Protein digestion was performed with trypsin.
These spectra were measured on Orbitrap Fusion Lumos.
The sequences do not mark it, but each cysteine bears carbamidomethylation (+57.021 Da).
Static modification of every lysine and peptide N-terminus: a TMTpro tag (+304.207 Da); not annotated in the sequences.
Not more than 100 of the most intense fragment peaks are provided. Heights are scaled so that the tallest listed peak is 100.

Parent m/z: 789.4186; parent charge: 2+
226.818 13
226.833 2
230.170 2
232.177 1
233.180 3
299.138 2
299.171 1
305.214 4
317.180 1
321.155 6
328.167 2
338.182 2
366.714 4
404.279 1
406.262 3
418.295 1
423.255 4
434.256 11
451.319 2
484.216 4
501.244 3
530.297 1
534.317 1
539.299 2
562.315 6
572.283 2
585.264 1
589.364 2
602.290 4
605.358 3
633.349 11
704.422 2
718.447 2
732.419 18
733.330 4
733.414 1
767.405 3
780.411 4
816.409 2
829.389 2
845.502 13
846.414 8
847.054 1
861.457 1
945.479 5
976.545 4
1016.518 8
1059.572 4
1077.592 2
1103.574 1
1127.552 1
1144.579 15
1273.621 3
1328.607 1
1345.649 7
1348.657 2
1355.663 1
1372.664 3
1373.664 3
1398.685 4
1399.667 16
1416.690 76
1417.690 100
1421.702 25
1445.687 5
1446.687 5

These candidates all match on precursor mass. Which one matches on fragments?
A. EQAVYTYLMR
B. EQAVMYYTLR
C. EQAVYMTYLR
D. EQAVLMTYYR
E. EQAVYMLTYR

Candidate D. b and y ion matches: 8 for A, 8 for B, 9 for C, 15 for D and 9 for E.

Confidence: 0.99
Fragment ions:
- 299.17: int. QAV
- 305.21: whole tag
- 321.16: y2-17
- 338.18: y2
- 406.26: a1
- 434.26: b1
- 484.22: y3-17
- 501.24: y3
- 534.32: a2
- 562.32: b2
- 585.26: y4-17
- 602.29: y4
- 605.36: a3
- 633.35: b3
- 704.42: a4
- 732.42: b4
- 733.33: y5
- 780.41: p-18(2+)
- 829.39: y6-17
- 845.50: b5
- 846.41: y6
- 945.48: y7
- 976.55: b6
- 1016.52: y8
- 1059.57: b7-18
- 1077.59: b7
- 1127.55: y9-17
- 1144.58: y9